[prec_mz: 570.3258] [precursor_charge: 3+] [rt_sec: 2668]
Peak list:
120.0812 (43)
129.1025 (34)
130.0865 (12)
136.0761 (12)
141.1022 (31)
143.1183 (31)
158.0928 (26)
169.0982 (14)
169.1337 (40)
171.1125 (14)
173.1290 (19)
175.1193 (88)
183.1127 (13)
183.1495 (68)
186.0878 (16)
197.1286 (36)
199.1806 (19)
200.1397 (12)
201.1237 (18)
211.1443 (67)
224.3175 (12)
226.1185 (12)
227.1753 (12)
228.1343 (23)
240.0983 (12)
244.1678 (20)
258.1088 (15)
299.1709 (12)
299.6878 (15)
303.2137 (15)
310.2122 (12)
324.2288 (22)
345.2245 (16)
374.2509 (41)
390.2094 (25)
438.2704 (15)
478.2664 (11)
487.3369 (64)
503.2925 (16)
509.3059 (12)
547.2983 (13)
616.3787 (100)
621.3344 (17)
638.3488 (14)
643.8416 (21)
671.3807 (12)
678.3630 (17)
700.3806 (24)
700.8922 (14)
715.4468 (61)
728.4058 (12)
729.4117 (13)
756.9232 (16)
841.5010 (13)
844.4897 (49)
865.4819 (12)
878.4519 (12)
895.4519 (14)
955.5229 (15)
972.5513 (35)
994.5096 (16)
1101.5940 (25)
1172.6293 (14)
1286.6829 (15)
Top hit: VPLLNAEQEVELAKR - 99%
PTMs: none
Precursor error: +2.1 ppm
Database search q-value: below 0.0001
Protein: RNA polymerase sigma factor SigA (sigA, A0ABY6ID11)
Protein positions: 232-246
Organism: Streptomyces peucetius
Observed mass: 1707.956 Da
Ions assigned: y5 616.3787 | y1 175.1193 | int PL-CO 183.1495 | int PL 211.1443 | y4 487.3369 | y6 715.4468 | y7 844.4897 | y3 374.2509 | a2 169.1337 | b2 197.1286 | y8 972.5513 | y1-NH3 158.0928 | y9 1101.5940 | y12 2+ 700.3806 | int LN 228.1343 | int PLL 324.2288 | y11 2+ 643.8416 | y4 2+ 244.1678 | int LL-CO 199.1806 | int NA 186.0878 | y13 2+ 756.9232 | b9 994.5096 | y11 1286.6829 | int PLLN 438.2704 | y5-H2O 2+ 299.6878 | y2 303.2137 | y8-NH3 955.5229 | int EQ 258.1088 | y10 1172.6293 | int PLLNAE 638.3488 | int PLLNA 509.3059 | int AK 200.1397 | b3 310.2122 | int LL 227.1753 | int LNA 299.1709 | b8 865.4819 | int EQ-H2O 240.0983 | y8-NH3 2+ 478.2664
Looks chimeric with: AVIAIHSTALGPALGGTR/3 at m/z 569.00, with b2 171.1125 | y4 390.2094 | y5 503.2925 | y7 671.3807 | y8 728.4058

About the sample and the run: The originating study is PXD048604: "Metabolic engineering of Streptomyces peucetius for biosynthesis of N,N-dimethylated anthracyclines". This one is from Streptomyces peucetius subsp. caesius. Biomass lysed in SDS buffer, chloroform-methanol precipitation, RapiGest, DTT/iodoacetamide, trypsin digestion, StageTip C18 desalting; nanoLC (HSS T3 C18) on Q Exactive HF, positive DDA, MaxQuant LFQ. Proteins were subjected to digestion with trypsin. Fragmentation by HCD; spectra measured on Q Exactive HF.